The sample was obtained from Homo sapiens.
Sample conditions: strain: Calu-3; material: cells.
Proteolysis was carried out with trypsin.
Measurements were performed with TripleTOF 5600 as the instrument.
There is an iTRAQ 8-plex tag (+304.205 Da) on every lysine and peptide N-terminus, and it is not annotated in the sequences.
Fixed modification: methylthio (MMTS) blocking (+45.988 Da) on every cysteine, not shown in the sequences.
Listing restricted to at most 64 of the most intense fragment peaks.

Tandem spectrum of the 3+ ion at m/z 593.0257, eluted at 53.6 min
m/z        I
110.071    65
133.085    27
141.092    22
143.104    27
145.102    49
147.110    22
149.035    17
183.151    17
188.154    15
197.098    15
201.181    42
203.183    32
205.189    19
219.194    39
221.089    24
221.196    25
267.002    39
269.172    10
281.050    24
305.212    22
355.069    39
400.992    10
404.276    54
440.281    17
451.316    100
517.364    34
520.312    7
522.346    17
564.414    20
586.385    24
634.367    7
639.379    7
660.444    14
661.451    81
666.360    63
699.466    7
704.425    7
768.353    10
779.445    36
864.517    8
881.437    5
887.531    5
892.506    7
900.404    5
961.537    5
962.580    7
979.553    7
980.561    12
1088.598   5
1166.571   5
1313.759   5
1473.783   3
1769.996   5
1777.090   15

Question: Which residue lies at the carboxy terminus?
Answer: The residue is lysine (K).

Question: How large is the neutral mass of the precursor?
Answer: It is 1776.055 Da, since (m/z − 1.00728) × 3 gives that value.

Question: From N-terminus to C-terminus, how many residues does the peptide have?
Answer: It has 10 residues.

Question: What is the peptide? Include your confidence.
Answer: VICILSHPIK
P(correct): 99%
Runners-up: -

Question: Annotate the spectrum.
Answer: 110.071: H immonium | 305.212: tag ion | 404.276: b_1+ | 451.316: y_1+ | 517.364: b_2+ | 661.451: y_3+ | 666.360: b_3+ | 779.445: b_4+ | 961.537: b_6-H2O+ | 979.553: b_6+

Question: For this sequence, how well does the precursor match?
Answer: The calculated m/z is 593.0278, so the error is -3.5 ppm.